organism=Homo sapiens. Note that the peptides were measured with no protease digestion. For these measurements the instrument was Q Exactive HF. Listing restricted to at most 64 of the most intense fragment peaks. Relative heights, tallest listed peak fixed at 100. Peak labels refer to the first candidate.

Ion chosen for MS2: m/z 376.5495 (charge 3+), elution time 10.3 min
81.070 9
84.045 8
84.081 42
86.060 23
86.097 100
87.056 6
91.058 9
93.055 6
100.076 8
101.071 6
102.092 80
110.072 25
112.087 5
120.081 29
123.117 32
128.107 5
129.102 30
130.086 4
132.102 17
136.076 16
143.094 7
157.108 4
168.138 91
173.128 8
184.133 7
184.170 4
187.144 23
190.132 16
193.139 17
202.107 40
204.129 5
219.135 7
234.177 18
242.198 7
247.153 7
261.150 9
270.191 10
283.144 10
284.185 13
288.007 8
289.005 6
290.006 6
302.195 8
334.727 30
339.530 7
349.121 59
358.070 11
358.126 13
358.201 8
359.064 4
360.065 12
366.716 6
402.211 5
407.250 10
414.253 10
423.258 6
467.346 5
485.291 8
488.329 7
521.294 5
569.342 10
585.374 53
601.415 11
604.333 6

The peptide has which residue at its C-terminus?
Leucine or isoleucine (L/I)

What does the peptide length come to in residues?
It contains 9 residues.

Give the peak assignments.
K-NH3 immonium at 84.081, L/I immonium at 86.097, N immonium at 87.056, H immonium at 110.072, R-NH3 immonium at 112.087, y1 at 132.102, b3++ at 204.129, y2 at 219.135, a2 at 242.198, b4++ at 261.150, b2 at 270.191, b3 at 407.250, b4 at 521.294, b5-CH4SO at 604.333

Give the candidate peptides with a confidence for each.
RLHNM[+15.9949]KLSI (almost certain)

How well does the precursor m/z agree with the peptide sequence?
Computed m/z 376.5500, giving -1.3 ppm error.

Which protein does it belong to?
Spatacsin (SPG11, Q96JI7), residues 1351 to 1359.

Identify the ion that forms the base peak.
m/z 86.097 = L/I immonium; the immonium ion of leucine or isoleucine.